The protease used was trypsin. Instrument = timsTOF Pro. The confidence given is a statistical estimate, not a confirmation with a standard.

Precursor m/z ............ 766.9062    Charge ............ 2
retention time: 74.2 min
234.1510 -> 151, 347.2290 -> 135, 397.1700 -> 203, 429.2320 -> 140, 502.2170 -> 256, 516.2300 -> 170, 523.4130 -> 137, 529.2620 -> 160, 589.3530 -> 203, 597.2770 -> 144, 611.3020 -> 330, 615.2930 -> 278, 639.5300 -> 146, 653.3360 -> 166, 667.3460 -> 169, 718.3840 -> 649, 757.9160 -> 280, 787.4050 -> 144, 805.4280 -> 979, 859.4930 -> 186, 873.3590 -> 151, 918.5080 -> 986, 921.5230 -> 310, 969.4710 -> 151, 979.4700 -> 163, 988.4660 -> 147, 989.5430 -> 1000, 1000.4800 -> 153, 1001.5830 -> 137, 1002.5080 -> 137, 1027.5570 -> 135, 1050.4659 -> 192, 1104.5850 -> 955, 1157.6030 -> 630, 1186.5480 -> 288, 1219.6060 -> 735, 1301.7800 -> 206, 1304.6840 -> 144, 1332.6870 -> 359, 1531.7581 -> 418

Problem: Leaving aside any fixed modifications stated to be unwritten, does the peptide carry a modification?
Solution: Negative.

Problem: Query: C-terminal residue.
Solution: Lysine, i.e. K.

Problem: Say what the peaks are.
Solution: 347.2290 y(3) +LSK; 589.3530 y(5) +EI; 718.3840 y(6) +E; 805.4280 y(7) +S; 918.5080 y(8) +L; 989.5430 y(9) +A; 1104.5850 y(10) +D; 1219.6060 y(11) +D; 1332.6870 y(12) +I; 429.2320 b(4); 615.2930 b(6) +DA; 787.4050 y(7)-18; 597.2770 b(6)-18; 757.9160 p-18(2+)

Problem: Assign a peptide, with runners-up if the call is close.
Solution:
#1 VTIDDALSEEILSK - firm, 99%

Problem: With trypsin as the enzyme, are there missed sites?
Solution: None present.